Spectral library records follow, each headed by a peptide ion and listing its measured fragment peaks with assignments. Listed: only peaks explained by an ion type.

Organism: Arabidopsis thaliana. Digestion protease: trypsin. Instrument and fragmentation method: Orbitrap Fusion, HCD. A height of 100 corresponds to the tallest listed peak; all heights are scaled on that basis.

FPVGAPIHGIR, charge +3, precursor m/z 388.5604
86.10 | 5 <immonium L/I>
101.07 | 7 <GA-CO internal>
110.07 | 34 <immonium H>
120.08 | 99 <immonium F>
129.07 | 4 <GA internal>
129.10 | 2 <VG-CO internal>
157.10 | 24 <VG internal>
158.09 | 2 <y1-NH3>
169.10 | 2 <AP internal>
169.13 | 70 <PV-CO internal>
175.12 | 22 <y1>
183.15 | 31 <PI-CO internal>
195.09 | 6 <HG internal>
197.13 | 12 <PV internal>
211.14 | 9 <PI internal>
217.13 | 14 <a2>
226.12 | 8 <GAP internal>
228.13 | 5 <VGA internal>
241.65 | 59 <y4++>
245.13 | 8 <b2>
254.15 | 18 <PVG internal>
288.20 | 4 <y2>
298.19 | 8 <y5++>
308.17 | 4 <IHG internal>
325.19 | 25 <PVGA internal>
328.20 | 3 <y3-NH3>
339.54 | 9 <y10+++>
345.22 | 59 <y3>
346.71 | 98 <y6++>
348.20 | 6 <PIH internal>
382.23 | 13 <y7++>
410.74 | 15 <y8++>
444.26 | 3 <a5>
460.28 | 9 <y9++>
465.26 | 10 <y4-NH3>
472.26 | 5 <b5>
482.28 | 100 <y4>
518.31 | 3 <PIHGI internal>
535.33 | 5 <PVGAPI internal>
595.37 | 28 <y5>
675.39 | 5 <y6-NH3>
692.42 | 74 <y6>
763.46 | 8 <y7>
803.45 | 3 <y8-NH3>
820.48 | 53 <y8>
919.55 | 10 <y9>
Certainty: almost certain, 99%

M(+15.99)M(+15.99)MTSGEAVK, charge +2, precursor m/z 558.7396
84.08 | 16 <immonium K-NH3>
129.10 | 33 <y1-H2O>
130.09 | 40 <y1-NH3>
147.11 | 79 <y1>
231.08 | 46 <b2-CH4SO>
246.18 | 33 <y2>
295.08 | 70 <b2>
317.22 | 34 <y3>
362.12 | 21 <b3-CH4SO>
426.13 | 17 <b3>
503.29 | 19 <y5>
590.32 | 43 <y6>
691.37 | 100 <y7>
822.42 | 70 <y8>
Certainty: almost certain, 99%